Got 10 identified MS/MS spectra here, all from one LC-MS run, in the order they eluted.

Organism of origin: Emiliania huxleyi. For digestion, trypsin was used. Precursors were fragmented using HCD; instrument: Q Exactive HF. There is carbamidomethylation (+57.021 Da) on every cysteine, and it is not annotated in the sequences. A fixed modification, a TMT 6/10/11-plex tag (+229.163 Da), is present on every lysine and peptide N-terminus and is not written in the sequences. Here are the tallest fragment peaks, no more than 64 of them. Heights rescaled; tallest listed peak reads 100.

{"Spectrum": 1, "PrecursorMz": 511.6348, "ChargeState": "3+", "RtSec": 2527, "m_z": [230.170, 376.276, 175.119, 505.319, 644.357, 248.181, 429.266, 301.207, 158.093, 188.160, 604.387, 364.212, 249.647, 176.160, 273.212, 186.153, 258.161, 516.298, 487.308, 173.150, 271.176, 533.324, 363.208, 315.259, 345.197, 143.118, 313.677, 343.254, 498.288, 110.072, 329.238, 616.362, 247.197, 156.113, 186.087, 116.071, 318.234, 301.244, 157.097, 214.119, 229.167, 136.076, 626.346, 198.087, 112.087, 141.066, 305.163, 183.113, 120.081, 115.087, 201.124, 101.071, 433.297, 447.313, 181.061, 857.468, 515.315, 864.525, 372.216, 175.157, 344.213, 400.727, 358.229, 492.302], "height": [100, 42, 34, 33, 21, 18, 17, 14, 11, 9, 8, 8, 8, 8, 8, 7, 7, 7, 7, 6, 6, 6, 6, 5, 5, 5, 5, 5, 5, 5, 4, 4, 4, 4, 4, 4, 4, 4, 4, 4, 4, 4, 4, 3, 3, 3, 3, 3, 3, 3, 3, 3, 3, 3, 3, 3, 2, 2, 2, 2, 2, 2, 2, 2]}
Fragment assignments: 376.28 y1 +K, 505.32 y2 +E, 604.39 y3 +V, 301.21 b1 +A, 429.27 b2 +Q, 516.30 b3 +S, 644.36 b4 +Q, 857.47 b7 +VGG, 487.31 y2-H2O, 498.29 b3-H2O, 626.35 b4-H2O, 273.21 a1, 616.36 a4, 186.09 int. GGA, 214.12 int. VGG, 101.07 immonium Q, 230.17 cleaved tag
Likeliest peptide: AQSQVGGAVEK at M+1 (0.99)
Order taken from the database: V5-G7

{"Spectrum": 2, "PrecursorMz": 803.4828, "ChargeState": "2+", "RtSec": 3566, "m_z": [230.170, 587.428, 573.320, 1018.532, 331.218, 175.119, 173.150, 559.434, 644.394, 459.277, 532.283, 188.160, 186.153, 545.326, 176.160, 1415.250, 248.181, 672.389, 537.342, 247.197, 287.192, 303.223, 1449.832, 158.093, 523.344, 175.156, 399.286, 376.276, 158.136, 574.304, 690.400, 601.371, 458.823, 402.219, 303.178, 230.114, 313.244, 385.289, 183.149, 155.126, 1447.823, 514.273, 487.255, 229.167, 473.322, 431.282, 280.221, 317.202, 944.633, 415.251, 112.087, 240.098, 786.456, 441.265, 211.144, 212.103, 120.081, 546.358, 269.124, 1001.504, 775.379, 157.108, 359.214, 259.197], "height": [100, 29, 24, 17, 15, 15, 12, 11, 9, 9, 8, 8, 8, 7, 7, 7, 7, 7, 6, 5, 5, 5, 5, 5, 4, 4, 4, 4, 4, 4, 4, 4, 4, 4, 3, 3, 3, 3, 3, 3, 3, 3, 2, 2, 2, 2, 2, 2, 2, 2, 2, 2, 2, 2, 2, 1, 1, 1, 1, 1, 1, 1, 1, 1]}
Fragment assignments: 175.12 y1 +R, 303.18 y2 +Q, 532.28 y4 +QT, 1018.53 y8, 587.43 b1 +K, 944.63 b4 +PLF, 537.34 b5++ +E, 601.37 b6++ +Q, 157.11 y1-H2O, 158.09 y1-NH3, 514.27 y4-H2O, 1001.50 y8-NH3, 559.43 a1, 487.26 int. PLFE, 112.09 immonium R-NH3, 120.08 immonium F, 230.17 cleaved tag
Likeliest peptide: KPLFEQTQR at M+1 (0.99)
Protein: Ribosomal protein L3 (EMIHUDRAFT_351077, R1CSW1); Location: 222-230; Protein's organism: Emiliania huxleyi; Order taken from the database: P2-F4

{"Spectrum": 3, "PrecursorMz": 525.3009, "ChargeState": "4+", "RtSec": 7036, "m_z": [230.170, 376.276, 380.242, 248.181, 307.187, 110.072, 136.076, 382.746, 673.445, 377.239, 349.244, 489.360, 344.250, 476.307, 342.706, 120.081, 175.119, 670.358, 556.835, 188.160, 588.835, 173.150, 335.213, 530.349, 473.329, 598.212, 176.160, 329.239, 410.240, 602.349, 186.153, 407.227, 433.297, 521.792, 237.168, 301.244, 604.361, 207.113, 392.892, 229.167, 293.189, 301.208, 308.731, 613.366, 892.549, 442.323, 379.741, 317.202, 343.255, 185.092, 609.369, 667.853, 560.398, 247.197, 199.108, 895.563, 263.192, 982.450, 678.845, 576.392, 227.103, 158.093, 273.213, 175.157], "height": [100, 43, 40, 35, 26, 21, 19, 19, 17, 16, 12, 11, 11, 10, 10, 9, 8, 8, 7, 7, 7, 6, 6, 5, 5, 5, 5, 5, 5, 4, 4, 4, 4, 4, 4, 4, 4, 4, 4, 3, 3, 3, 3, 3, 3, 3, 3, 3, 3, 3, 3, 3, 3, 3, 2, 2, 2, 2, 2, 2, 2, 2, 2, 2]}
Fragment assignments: 376.28 y1 +K, 473.33 y2 +P, 237.17 y2++, 530.35 y3 +G, 521.79 y7++, 670.36 y10++ +PAE, 380.24 b3++ +GKD, 678.85 b8++, 598.21 int. PAEYD[Cation:Na], 136.08 immonium Y, 230.17 cleaved tag
Likeliest peptide: GKDPAEYDLVGPK, carrying a sodium ion in place of a proton (+21.982 Da) at an undetermined site (0.90)
Protein: Uncharacterized protein (EHUX00137_LOCUS34885, R1G791); Location: 57-69; Protein's organism: Emiliania huxleyi

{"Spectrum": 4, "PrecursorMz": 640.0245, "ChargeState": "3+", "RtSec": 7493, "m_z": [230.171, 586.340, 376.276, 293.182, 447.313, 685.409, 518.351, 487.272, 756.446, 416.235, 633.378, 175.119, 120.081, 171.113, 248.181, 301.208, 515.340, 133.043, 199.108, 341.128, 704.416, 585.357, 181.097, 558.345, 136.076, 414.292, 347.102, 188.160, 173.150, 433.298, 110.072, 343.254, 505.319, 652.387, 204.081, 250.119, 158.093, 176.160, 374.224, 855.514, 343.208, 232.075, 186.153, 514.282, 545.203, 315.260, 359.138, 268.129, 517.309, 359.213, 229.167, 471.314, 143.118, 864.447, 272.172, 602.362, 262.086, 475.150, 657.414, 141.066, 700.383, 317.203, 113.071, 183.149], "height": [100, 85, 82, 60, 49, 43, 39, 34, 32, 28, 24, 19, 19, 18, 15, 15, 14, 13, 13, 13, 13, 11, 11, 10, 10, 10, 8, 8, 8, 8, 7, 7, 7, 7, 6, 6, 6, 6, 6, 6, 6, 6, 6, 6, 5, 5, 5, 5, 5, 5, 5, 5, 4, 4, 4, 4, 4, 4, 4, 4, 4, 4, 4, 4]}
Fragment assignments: 376.28 y1 +K, 447.31 y2 +A, 518.35 y3 +A, 633.38 y4 +D, 704.42 y5 +A, 864.45 y6 +C, 301.21 b1 +A, 416.24 b2 +D, 487.27 b3 +A, 586.34 b4 +V, 685.41 b5 +V, 756.45 b6 +A, 855.51 b7 +V, 558.35 a4, 657.41 a5, 143.12 int. AV-CO, 171.11 int. AV, 181.10 int. PT-H2O, 199.11 int. PT, 204.08 int. CA-CO, 232.08 int. CA, 262.09 int. TC, 341.13 int. PTC-H2O, 347.10 int. CAD, 359.14 int. PTC, 545.20 int. PTCAD, 133.04 immonium C(cam), 230.17 cleaved tag
Likeliest peptide: ADAVVAVPTCADAAK at M+1 (0.99)
Order taken from the database: P8-T9

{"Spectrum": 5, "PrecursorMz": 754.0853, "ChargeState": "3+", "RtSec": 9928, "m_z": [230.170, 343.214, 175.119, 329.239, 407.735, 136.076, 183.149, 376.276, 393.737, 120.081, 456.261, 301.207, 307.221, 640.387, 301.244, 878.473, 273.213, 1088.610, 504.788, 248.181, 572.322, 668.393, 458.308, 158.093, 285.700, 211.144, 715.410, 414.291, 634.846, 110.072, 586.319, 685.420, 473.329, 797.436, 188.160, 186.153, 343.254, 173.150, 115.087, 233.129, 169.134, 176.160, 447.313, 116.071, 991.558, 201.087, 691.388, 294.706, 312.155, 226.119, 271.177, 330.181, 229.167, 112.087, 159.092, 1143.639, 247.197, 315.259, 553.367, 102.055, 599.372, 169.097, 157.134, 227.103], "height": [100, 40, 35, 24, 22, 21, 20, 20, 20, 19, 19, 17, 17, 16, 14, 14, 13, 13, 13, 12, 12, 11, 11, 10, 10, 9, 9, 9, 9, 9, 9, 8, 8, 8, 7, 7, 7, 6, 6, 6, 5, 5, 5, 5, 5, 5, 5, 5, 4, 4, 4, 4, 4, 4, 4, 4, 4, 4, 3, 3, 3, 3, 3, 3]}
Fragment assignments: 175.12 y1 +R, 458.31 y4 +VAI, 715.41 y7 +GAE, 878.47 y8 +Y, 991.56 y9 +L, 1088.61 y10 +P, 301.21 b1 +A, 414.29 b2 +L, 285.70 b3++ +R, 685.42 b4 +D, 343.21 b4++, 407.74 b5++ +E, 456.26 b6++ +P, 504.79 b7++ +P, 586.32 b8++ +Y, 634.85 b9++ +P, 691.39 b10++ +L, 158.09 y1-NH3, 271.18 y2-NH3, 553.37 b3-NH3, 668.39 b4-NH3, 797.44 b5-NH3, 273.21 a1, 183.15 int. PL-CO, 201.09 int. AE, 211.14 int. PL, 227.10 int. EP, 102.06 immonium E, 112.09 immonium R-NH3, 136.08 immonium Y, 230.17 cleaved tag
Likeliest peptide: ALRDEPPYPLYGAEVAIR at M+1 (0.99)
Protein: EF-hand domain-containing protein (EHUX00137_LOCUS34598, A0A7S3T9J3); Location: 309-326; Protein's organism: Emiliania huxleyi; Order taken from the database: G12-E14, V15-I17

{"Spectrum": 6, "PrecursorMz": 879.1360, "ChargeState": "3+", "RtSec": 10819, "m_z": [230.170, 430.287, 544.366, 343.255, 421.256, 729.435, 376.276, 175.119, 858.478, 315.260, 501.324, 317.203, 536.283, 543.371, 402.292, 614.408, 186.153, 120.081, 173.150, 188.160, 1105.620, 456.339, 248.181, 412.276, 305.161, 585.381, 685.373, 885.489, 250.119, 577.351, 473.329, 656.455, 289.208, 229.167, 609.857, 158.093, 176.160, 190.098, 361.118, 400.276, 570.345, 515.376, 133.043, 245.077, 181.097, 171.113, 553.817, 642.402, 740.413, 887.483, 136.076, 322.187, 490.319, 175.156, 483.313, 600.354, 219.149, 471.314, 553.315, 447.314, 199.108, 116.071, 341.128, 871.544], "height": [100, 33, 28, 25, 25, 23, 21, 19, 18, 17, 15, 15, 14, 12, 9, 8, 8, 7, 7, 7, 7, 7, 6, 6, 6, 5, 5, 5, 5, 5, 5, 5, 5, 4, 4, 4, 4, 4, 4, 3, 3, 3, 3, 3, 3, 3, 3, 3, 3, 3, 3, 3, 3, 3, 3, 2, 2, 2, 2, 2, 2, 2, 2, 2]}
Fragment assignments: 175.12 y1 +R, 322.19 y2 +F, 421.26 y3 +V, 536.28 y4 +D, 1105.62 y7 +PKD, 553.32 y7++, 609.86 y8++ +L, 343.26 b1 +L, 430.29 b2 +S, 501.32 b3 +A, 614.41 b4 +L, 729.44 b5 +D, 858.48 b6 +E, 158.09 y1-NH3, 305.16 y2-NH3, 412.28 b2-H2O, 483.31 b3-H2O, 315.26 a1, 402.29 a2, 473.33 a3, 171.11 int. PT-CO, 181.10 int. PT-H2O, 199.11 int. PT, 245.08 int. DE, 361.12 int. CAE, 570.35 int. PKD, 685.37 int. PKDD, 120.08 immonium F, 133.04 immonium C(cam), 230.17 cleaved tag, 553.82 y7++ M+1
Likeliest peptide: LSALDEPTCAELPKDDVFR at M+1 (0.99)
Protein: NAD(P)-binding domain-containing protein (EMIHUDRAFT_433662, R1DSY9); Location: 187-205; Protein's organism: Emiliania huxleyi; Order taken from the database: P7-E11, P13-D15

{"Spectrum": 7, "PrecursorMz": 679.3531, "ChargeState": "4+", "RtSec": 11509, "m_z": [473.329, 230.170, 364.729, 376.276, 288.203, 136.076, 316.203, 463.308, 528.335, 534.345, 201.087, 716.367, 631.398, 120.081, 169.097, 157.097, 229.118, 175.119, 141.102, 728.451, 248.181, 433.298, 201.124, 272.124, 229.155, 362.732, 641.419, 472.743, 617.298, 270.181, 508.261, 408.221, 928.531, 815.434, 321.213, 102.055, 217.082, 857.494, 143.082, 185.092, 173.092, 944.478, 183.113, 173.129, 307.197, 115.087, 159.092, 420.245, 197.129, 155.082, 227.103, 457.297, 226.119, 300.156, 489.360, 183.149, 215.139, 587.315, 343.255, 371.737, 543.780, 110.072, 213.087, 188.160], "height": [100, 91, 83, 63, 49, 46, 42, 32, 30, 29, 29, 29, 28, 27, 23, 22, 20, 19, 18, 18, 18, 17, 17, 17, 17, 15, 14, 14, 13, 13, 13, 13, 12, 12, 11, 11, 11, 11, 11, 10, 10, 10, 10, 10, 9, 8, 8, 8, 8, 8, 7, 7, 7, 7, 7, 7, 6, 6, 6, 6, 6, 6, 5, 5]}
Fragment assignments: 376.28 y1 +K, 463.31 y2 +S, 534.35 y3 +A, 631.40 y4 +P, 316.20 y4++, 728.45 y5 +P, 364.73 y5++, 857.49 y6 +E, 928.53 y7 +A, 617.30 b3 +EEE, 716.37 b4 +V, 815.43 b5 +V, 944.48 b6 +E, 307.20 y4-H2O++, 420.25 y6-H2O++, 272.12 int. EAA, 300.16 int. VEA, 102.06 immonium E, 230.17 cleaved tag
Likeliest peptide: EEEVVEAAEVEAAEAAEPPASK at M+1 (0.99)
Protein: Redoxin domain-containing protein (EMIHUDRAFT_98076, R1FRB6); Location: 114-135; Protein's organism: Emiliania huxleyi; Order taken from the database: E1-E3, A7-A15

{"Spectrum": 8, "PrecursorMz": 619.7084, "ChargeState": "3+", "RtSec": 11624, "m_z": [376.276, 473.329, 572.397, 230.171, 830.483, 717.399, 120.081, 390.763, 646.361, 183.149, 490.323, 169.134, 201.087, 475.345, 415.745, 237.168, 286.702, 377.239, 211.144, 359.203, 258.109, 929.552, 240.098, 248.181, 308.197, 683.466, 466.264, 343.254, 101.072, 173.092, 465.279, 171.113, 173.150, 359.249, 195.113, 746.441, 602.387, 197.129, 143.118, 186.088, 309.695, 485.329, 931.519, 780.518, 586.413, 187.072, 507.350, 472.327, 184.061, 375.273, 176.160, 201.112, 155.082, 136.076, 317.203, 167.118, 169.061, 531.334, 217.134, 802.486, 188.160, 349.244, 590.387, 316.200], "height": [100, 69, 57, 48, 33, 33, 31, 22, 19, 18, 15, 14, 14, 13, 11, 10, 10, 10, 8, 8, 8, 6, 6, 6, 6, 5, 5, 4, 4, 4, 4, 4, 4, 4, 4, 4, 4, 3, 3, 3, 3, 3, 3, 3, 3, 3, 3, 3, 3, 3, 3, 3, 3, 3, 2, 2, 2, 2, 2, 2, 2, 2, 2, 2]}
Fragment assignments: 376.28 y1 +K, 475.35 y2 +V, 572.40 y3 +P, 286.70 y3++, 317.20 b1 +S, 531.33 b3 +TL, 646.36 b4 +D, 717.40 b5 +A, 830.48 b6 +L, 929.55 b7 +V, 359.25 y1-NH3, 802.49 a6, 143.12 int. VA-CO, 169.13 int. VP-CO, 171.11 int. VA, 173.09 int. AE-CO, 187.07 int. DA, 197.13 int. VP, 201.09 int. AE, 240.10 int. AEG-H2O, 258.11 int. AEG, 230.17 cleaved tag
Likeliest peptide: STLDALVAEGVPVK (0.99)
Order taken from the database: T2-L3, A8-V11

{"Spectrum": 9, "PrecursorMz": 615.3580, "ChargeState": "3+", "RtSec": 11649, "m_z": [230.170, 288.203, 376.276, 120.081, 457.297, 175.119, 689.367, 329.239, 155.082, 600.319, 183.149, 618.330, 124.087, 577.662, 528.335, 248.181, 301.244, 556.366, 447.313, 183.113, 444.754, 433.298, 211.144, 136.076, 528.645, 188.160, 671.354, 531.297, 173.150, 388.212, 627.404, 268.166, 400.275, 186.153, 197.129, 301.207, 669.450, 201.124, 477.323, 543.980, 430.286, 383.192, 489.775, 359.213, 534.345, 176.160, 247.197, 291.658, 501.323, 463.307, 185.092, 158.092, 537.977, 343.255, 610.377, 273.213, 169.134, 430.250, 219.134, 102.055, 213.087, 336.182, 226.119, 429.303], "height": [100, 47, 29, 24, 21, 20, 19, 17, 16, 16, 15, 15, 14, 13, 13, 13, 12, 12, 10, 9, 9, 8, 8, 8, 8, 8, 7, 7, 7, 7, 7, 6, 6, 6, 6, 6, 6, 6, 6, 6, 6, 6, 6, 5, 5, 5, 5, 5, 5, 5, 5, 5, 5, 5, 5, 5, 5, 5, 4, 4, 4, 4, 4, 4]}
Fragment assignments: 175.12 y1 +R, 288.20 y2 +L, 359.21 b1 +E, 430.25 b2 +A, 531.30 b3 +T, 618.33 b4 +S, 689.37 b5 +A, 158.09 y1-NH3, 600.32 b4-H2O, 671.35 b5-H2O, 226.12 int. AGP, 268.17 int. GPL, 102.06 immonium E, 230.17 cleaved tag
Likeliest peptide: EATSALSAGPLLVDLR at M+2 (0.85)
Order taken from the database: L6-D14

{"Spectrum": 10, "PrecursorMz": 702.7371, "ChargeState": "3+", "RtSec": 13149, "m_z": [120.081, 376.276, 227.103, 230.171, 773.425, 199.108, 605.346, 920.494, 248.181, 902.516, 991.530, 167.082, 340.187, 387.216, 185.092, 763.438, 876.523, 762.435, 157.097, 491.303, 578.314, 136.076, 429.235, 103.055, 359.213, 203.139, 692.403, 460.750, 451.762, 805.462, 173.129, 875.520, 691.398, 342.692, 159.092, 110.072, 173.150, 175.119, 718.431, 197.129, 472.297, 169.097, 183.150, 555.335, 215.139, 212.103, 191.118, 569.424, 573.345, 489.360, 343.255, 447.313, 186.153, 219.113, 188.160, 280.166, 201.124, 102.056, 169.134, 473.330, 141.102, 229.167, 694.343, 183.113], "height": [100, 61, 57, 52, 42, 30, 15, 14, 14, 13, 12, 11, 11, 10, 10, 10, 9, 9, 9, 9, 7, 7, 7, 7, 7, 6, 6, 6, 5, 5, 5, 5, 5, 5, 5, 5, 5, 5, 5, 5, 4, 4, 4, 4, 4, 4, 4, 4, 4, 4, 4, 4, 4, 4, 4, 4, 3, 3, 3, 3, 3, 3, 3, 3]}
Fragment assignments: 376.28 y1 +K, 491.30 y2 +D, 605.35 y3 +N, 718.43 y4 +L, 805.46 y5 +S, 902.52 y6 +P, 451.76 y6++, 359.21 b1 +E, 472.30 b2 +L, 573.35 b3 +T, 773.43 b5 +EA, 920.49 b6 +F, 991.53 b7 +A, 555.34 b3-H2O, 157.10 int. PS-CO, 167.08 int. PS-H2O, 173.13 int. SL-CO, 183.11 int. SL-H2O, 185.09 int. PS, 191.12 int. AF-CO, 197.13 int. LT-H2O, 201.12 int. SL, 215.14 int. LT, 219.11 int. AF, 102.06 immonium E, 120.08 immonium F, 230.17 cleaved tag
Likeliest peptide: ELTEAFAVIPSLNDK at M+1 (0.99)
Order taken from the database: E4-A5, V8-I9